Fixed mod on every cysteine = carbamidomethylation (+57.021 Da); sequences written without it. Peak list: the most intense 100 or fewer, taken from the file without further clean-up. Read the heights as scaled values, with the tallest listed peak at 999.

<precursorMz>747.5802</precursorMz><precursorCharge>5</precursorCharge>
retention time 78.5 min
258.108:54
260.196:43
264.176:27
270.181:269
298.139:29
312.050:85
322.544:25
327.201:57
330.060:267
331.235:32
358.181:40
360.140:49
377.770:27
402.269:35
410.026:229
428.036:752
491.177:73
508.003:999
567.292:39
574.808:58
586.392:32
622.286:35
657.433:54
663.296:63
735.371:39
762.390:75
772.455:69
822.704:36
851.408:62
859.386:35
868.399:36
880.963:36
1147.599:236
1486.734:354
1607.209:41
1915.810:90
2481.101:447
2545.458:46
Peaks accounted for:
b3	270.18
y11	1147.60
y8	772.46
y7	657.43
y2	260.20
y4	402.27
y6	586.39
y3	331.24
Peptide call: AVVVIDENDQVVYSQLVNEITEEPDYDAALAALK
How sure: toss-up

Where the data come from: The protein sample was treated with trypsin for digestion.